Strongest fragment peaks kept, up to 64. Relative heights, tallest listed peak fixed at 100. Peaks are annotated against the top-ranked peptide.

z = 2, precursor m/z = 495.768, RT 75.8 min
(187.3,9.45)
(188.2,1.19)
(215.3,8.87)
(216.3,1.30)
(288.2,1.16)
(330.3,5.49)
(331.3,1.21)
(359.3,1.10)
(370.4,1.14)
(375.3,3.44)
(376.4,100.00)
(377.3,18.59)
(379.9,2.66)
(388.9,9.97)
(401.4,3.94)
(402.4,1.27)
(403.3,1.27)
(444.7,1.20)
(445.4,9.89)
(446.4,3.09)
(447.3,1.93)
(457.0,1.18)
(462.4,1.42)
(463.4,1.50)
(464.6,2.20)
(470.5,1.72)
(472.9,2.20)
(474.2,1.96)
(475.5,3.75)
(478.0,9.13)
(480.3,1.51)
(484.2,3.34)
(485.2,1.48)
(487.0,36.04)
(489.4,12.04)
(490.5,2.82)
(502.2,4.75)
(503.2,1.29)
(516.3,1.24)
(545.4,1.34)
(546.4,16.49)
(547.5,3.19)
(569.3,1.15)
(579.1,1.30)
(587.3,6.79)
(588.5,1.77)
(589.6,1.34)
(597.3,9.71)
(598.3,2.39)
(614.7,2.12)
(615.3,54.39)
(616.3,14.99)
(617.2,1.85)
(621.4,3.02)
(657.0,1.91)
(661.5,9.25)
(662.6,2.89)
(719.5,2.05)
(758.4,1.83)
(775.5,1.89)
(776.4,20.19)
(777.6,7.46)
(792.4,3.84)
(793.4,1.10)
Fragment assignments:
y1 +K(+229.16)	376.4
y2 +L	489.4
y3 +G	546.4
y4 +D	661.5
y5 +D	776.4
y5++	388.9
b2 +DV	215.3
b3 +D	330.3
b5 +DG	502.2
b6 +L	615.3
b5-H2O	484.2
b6-H2O	597.3
a6	587.3
parent-H2O++	487.0
y1 M+1	377.3
b5-H2O M+1	485.2
y2 M+1	490.5
b5 M+1	503.2
y3 M+1	547.5
b6 M+1	616.3
y4 M+1	662.6
y5 M+1	777.6
First choice: DVDDGLK(+229.16) (0.98)
PTMs: a TMT 6/10/11-plex tag on K7
Molecular formula: C39[13C]4H72N9[15N]O16
Intensity explained: 77%
Bond coverage: 5 of 6
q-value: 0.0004
Source protein: Acetyl-CoA carboxylase 1 (Acaca, Q5SWU9)
Species: Mus musculus
Residues whose order the peaks leave open: D1-V2

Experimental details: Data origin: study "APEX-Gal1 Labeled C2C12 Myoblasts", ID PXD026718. Taxonomy: Mus musculus. Sample conditions: strain: C2C12; material: myoblast cells; treatment: APEX-galectin-1 proximity labeling; extract: streptavidin enrichment of biotinylated proteins. Protease used: trypsin. The instrument in this experiment was Orbitrap Fusion; ions were fragmented by CID. Fragment m/z values are accurate only to about 0.5.